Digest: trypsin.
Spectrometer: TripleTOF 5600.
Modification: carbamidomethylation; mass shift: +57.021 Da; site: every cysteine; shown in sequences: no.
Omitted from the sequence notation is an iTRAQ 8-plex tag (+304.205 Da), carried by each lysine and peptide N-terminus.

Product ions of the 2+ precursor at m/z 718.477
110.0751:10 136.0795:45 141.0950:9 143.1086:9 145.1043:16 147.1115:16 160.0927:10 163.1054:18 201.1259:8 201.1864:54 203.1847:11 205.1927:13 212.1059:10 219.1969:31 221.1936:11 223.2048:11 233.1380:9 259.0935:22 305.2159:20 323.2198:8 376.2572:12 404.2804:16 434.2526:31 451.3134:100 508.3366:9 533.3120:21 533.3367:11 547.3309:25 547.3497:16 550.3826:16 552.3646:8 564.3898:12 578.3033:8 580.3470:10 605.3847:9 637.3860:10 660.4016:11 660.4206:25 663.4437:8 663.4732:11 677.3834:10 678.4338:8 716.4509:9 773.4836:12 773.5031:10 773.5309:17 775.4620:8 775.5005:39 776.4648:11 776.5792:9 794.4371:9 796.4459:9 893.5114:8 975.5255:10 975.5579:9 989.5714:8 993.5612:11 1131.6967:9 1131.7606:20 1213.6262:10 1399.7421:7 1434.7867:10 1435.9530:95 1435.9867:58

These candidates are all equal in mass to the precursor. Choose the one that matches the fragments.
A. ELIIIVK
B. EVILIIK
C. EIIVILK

Chosen: A (ELIIIVK). b and y ions with a match: 7 for A, 2 for B and 4 for C.

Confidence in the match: probable
What each peak is:
434.2526: b1
451.3134: y1
547.3309: b2
550.3826: y2
660.4206: b3
663.4732: y3
773.5031: b4
1435.9530: p